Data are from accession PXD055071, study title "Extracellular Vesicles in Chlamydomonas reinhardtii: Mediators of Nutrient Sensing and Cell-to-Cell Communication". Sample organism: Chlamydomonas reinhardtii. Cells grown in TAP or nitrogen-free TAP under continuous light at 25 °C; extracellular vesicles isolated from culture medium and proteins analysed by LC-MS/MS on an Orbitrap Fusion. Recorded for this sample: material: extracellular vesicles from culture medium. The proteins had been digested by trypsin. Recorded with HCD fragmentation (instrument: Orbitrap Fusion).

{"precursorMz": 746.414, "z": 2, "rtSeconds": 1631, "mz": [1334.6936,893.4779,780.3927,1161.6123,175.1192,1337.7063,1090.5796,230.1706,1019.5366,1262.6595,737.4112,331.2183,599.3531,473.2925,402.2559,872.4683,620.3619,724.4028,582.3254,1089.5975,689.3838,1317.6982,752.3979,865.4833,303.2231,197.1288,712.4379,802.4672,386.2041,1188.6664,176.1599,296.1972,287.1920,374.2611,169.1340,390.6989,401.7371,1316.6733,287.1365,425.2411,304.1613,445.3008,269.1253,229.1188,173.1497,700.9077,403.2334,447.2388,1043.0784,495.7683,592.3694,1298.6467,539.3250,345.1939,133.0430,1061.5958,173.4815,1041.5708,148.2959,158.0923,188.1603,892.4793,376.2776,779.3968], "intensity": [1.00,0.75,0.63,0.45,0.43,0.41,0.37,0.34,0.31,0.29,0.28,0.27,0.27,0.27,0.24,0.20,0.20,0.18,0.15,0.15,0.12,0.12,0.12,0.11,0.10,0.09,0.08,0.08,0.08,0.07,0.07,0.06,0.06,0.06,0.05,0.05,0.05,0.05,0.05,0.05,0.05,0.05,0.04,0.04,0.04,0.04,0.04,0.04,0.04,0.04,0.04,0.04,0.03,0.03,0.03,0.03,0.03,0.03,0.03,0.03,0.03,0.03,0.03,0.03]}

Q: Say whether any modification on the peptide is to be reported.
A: Yes, it is modified: a TMT 6/10/11-plex tag on the N-terminus and carbamidomethylation on C5.

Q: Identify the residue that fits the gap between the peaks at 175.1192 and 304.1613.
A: The peaks are 129.0421 apart, matching glutamate (E) with residue mass 129.0426.

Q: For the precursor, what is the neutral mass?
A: Multiplying (m/z − 1.00728) by 2 gives a neutral mass of 1490.813 Da.

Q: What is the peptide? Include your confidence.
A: (+229.16)-TAAFC(+57.02)IPVVER (firm)

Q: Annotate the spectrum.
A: 175.1192 [y1], 304.1613 [y2], 403.2334 [y3], 599.3531 [y5], 712.4379 [y6], 872.4683 [y7], 1019.5366 [y8], 1090.5796 [y9], 1161.6123 [y10], 331.2183 [b1], 402.2559 [b2], 473.2925 [b3], 620.3619 [b4], 780.3927 [b5], 893.4779 [b6], 1089.5975 [b8], 1188.6664 [b9], 158.0923 [y1-17], 287.1365 [y2-17], 386.2041 [y3-17], 582.3254 [y5-17], 303.2231 [a1], 374.2611 [a2], 445.3008 [a3], 592.3694 [a4], 752.3979 [a5], 865.4833 [a6], 737.4112 [precursor-18^2], 169.1340 [PV-28 internal], 197.1288 [PV internal], 229.1188 [VE internal], 296.1972 [PVV internal], 425.2411 [PVVE internal], 133.0430 [Imm-C(cam)], 230.1706 [intact tag]

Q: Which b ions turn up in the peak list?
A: b1, b2, b3, b4, b5, b6, b8 and b9.

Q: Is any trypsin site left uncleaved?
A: No.

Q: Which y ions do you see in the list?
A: y1, y2, y3, y5, y6, y7, y8, y9 and y10.

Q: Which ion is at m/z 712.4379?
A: The ion y6 accounts for m/z 712.4379: the last 6 residues (IPVVER), charge 1+.